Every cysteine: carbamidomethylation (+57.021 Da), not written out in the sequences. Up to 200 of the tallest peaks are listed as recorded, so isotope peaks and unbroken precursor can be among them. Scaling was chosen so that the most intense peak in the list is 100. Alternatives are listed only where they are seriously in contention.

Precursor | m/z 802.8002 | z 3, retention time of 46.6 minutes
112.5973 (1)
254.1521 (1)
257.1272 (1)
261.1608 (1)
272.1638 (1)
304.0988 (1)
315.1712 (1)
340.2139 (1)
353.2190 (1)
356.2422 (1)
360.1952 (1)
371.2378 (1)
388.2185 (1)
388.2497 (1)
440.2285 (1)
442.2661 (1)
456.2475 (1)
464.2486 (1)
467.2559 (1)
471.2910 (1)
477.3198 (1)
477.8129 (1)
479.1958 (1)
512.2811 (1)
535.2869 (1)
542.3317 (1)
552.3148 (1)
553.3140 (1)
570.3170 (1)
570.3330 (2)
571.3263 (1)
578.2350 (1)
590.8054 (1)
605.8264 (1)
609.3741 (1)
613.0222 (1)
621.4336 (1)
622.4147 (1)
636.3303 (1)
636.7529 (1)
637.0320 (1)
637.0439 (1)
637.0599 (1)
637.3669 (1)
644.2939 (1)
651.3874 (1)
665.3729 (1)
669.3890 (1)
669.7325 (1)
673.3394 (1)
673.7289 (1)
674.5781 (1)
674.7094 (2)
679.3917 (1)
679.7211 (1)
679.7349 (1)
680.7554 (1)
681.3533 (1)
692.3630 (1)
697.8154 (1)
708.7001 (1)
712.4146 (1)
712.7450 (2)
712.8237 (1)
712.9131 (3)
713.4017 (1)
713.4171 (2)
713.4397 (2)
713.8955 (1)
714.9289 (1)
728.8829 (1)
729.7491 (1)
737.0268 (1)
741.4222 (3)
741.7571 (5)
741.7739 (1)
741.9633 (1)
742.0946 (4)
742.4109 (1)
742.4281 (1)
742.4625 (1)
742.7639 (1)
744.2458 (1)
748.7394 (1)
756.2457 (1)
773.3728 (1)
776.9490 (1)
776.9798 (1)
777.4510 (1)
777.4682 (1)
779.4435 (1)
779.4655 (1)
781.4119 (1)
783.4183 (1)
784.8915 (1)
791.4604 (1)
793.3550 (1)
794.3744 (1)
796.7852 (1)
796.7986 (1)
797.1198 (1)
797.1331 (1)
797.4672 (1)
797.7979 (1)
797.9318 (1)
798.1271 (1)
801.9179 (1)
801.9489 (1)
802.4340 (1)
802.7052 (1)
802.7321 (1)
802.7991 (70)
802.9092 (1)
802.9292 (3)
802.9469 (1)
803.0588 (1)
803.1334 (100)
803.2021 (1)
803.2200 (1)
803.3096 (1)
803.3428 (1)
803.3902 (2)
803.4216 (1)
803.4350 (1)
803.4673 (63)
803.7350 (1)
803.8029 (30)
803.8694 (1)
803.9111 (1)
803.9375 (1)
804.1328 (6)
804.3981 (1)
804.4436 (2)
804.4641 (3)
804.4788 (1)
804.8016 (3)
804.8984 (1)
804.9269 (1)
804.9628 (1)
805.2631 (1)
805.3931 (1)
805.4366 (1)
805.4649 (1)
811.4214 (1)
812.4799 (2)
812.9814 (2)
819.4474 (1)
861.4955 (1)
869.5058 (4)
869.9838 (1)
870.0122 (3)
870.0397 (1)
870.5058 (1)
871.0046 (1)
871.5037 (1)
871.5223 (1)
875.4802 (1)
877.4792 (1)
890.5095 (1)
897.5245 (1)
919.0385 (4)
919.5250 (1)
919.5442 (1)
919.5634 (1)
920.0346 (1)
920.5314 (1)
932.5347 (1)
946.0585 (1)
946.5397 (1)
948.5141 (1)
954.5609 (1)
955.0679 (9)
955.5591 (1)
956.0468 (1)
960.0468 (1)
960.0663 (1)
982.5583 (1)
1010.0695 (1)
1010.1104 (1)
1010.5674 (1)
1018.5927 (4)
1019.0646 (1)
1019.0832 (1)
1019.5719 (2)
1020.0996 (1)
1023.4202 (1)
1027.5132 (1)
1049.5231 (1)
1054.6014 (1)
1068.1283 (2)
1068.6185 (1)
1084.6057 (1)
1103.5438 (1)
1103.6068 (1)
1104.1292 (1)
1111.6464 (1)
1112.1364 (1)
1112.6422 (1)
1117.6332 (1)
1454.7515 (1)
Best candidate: AISVQAVNAKPSTADVTLLRPVR
Probability correct: 90%
Chemical formula: C105H184N32O32
Calculated monoisotopic mass: 2405.3754 Da
Explained intensity: 26%
Bond coverage: 10 of 22
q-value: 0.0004
Source protein: Fc gamma binding protein (FCGBP, A0AAA9SGY6)
Protein positions: 115-137
Species: Bos taurus
Order not fixed by the main ion series: A1-I2, V4-Q5, P11-D15, V16-R20, P21-R23
Assigned peaks: 254.1521 -> b3-H2O; 272.1638 -> b3; 353.2190 -> b4-H2O; 371.2378 -> y3; 477.3198 -> y8++; 542.3317 -> a6; 552.3148 -> b6-H2O; 570.3170 -> b6; 651.3874 -> b7-H2O; 669.3890 -> b7; 712.4146 -> y20+++; 712.7450 -> y20+++ iso1; 712.9131 -> y13++; 713.4171 -> y13++ iso1; 776.9490 -> y14++; 777.4510 -> y14++ iso1; 796.7986 -> p-H2O+++; 797.1331 -> p-NH3+++; 797.4672 -> p-NH3+++ iso1; 797.7979 -> p-NH3+++ iso2; 798.1271 -> p-NH3+++ iso3; 802.7991 -> p+++; 812.4799 -> y15++; 812.9814 -> y15++ iso1; 869.5058 -> y16++; 870.0122 -> y16++ iso1; 875.4802 -> b18-NH3++; 919.0385 -> y17++; 919.5442 -> y17++ iso1; 946.0585 -> y18-NH3++; 954.5609 -> y18++; 982.5583 -> b10; 1010.0695 -> b20-NH3++; 1010.5674 -> b20-NH3++ iso1; 1018.5927 -> b20++; 1068.1283 -> y20++; 1111.6464 -> y21++

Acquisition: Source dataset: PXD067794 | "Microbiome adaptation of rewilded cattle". The specimen is from Bos taurus. Sample details: material: feces; setting: rewilded free-ranging herd, forest and coastal foraging; extract: microbial cell protein, in-gel tryptic digest. Enzymatic digestion was performed using trypsin. Acquisition instrument: timsTOF Pro.